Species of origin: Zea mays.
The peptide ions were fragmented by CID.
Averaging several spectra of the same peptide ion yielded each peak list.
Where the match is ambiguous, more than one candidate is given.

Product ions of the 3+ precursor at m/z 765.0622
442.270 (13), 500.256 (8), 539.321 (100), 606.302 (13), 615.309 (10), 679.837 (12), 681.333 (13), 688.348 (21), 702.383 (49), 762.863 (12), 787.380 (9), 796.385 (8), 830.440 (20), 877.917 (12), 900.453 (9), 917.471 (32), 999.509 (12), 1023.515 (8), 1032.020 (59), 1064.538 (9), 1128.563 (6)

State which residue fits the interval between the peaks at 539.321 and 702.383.
Difference 163.062, in line with tyrosine (Y) (residue mass 163.063).

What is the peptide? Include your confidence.
MVPTKPM[+15.9949]VVETFSQYPPLGR [strong]

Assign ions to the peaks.
442.270 = y4, 539.321 = y5, 606.302 = b11-H2O(2+), 615.309 = b11(2+), 679.837 = b12-H2O(2+), 688.348 = y12-H2O(2+), 702.383 = y6, 787.380 = b14-H2O(2+), 796.385 = b14(2+), 830.440 = y7, 877.917 = b15(2+), 900.453 = b8, 917.471 = y8, 1023.515 = y18-NH3(2+), 1032.020 = y18(2+), 1064.538 = y9, 1128.563 = b10